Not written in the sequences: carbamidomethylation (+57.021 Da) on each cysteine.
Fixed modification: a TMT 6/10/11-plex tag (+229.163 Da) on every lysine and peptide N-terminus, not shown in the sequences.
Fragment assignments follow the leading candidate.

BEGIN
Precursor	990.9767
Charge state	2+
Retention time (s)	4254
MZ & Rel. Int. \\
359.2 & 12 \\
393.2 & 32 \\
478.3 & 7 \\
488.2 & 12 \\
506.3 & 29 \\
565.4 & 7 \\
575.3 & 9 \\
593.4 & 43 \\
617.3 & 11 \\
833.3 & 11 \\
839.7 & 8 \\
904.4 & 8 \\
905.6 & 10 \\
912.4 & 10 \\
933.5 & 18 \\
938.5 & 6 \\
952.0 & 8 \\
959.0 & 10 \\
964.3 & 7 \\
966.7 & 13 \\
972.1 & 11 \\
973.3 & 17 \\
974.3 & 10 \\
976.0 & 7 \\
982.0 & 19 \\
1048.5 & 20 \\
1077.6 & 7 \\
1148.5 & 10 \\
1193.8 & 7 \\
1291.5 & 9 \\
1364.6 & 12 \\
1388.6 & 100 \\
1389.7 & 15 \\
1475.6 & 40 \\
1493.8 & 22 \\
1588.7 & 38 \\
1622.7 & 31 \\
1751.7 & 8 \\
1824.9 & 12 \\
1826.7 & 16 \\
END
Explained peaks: 359.2 (y3 +PSR), 488.2 (y4 +E), 617.3 (y5 +E), 833.3 (y7 +SE), 904.4 (y8 +A), 1048.5 (y10 +GS), 1291.5 (y12 +GW), 1388.6 (y13 +P), 1475.6 (y14 +S), 1588.7 (y15 +L), 393.2 (b1 +Y), 506.3 (b2 +L), 593.4 (b3 +S), 933.5 (b6 +PGW), 1077.6 (b8 +GS), 1148.5 (b9 +A), 1364.6 (b11 +SE), 1493.8 (b12 +E), 1622.7 (b13 +E), 575.3 (b3-H2O), 478.3 (a2), 565.4 (a3), 905.6 (a6), 982.0 (parent-H2O²⁺), 1389.7 (y13 13C)
Candidates, best first: {"YLSPGWGSASEEEPSR": 0.99}
PTMs: only the fixed ones
Monoisotopic mass: 1979.9428 Da
Explained intensity: 78%
Organism: Homo sapiens
Measured neutral mass: 1979.939 Da

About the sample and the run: The sample was sourced from Homo sapiens. Sample conditions: fraction: 2. Digestion was done with trypsin. Peptides were fragmented with CID and the spectra were recorded on Orbitrap Fusion Lumos. Fragment m/z values are accurate only to about 0.5.